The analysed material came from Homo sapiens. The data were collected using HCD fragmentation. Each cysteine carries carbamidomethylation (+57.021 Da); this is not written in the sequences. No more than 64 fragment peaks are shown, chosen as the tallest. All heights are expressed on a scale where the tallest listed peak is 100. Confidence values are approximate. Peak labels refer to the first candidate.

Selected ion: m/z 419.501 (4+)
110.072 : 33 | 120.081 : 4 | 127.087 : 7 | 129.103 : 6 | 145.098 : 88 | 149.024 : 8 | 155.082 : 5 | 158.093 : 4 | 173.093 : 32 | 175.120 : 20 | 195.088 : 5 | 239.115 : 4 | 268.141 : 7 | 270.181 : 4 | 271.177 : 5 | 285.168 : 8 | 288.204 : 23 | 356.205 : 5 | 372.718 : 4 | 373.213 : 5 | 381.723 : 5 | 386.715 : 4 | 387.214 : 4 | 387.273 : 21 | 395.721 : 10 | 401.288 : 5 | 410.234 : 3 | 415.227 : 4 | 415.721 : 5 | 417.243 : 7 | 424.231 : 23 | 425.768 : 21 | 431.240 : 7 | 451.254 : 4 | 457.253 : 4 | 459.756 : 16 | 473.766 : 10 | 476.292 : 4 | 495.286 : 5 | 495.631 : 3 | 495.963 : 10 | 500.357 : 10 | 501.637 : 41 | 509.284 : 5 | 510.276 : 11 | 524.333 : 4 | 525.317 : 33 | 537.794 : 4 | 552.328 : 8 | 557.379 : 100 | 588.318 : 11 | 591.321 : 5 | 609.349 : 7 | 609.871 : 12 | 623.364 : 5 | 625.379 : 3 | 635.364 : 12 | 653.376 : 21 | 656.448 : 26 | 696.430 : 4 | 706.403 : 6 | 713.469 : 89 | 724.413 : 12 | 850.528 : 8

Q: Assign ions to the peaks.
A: 110.07 imm H, 145.10 a2, 155.08 b2-H2O, 158.09 y1-NH3, 173.09 b2, 175.12 y1, 195.09 int. HG, 239.12 int. TH, 270.18 int. VGL, 271.18 y2-NH3, 285.17 int. QR, 288.20 y2, 356.21 int. AQR, 387.27 y3, 425.77 y8²⁺, 457.25 b4, 476.29 y9²⁺, 500.36 y4, 501.64 y14³⁺, 510.28 b10²⁺, 525.32 y15³⁺, 557.38 y5, 588.32 b12²⁺, 609.87 y12²⁺, 656.45 y6, 706.40 b7-H2O, 713.47 y7, 724.41 b7, 850.53 y8

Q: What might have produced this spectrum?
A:
#1 TAQRPGITHGVGLVLR	confident

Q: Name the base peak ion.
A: m/z 557.379 is due to y5, that is, the last 5 residues (GLVLR), charge 1+.

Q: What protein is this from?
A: Epithelial sodium channel subunit delta (SCNN1D, P51172), residues 458 to 473.

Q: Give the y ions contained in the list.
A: y1, y2, y3, y4, y5, y6, y7, y8, y9, y12, y14 and y15.

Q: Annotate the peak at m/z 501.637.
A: What appears at m/z 501.637 is y14³⁺, namely the last 14 residues (QRPGITHGVGLVLR), charge 3+.